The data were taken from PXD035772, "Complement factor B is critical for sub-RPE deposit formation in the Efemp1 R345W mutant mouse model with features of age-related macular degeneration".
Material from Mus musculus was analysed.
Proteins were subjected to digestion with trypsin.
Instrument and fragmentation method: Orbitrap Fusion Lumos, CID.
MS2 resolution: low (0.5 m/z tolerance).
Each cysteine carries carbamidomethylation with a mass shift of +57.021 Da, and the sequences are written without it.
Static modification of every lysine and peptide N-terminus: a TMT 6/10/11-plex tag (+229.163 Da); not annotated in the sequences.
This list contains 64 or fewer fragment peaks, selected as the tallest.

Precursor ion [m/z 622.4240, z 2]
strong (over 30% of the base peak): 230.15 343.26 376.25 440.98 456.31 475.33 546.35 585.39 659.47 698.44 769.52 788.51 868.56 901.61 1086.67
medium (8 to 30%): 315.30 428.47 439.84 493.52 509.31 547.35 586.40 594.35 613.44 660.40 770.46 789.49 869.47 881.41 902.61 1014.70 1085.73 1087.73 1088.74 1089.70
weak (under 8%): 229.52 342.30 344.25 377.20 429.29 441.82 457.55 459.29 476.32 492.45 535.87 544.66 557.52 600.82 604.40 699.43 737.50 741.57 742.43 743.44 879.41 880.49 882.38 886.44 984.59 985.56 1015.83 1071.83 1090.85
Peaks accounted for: y6 at 901.61, y1 at 376.25, b1 at 343.26, b3 at 585.39, y3 at 546.35, y5 at 788.51, b5 at 769.52, y2 at 475.33, y4 at 659.47, b2 at 456.31, b4 at 698.44, b6 at 868.56, a1 at 315.30, y6 iso1 at 902.61, a2 at 428.47, precursor-18^2+ at 613.44, y5 iso1 at 789.49, b6 iso1 at 869.47, y3 iso1 at 547.35, b3 iso1 at 586.40, y4 iso1 at 660.40, a5 at 741.57, y1 iso1 at 377.20, a3 at 557.52, b4 iso1 at 699.43, y2 iso1 at 476.32
Top candidate: IIELAVK
Confidence: very high
Modified residues: only the fixed ones | Molecular formula: C53[13C]8H108N10[15N]2O14 | Backbone bonds with an ion: 6 of 6 | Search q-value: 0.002 | Source protein: Oxidoreductase NAD-binding domain-containing protein 1 (Oxnad1, Q8VE38) | Residues the ladder does not order: none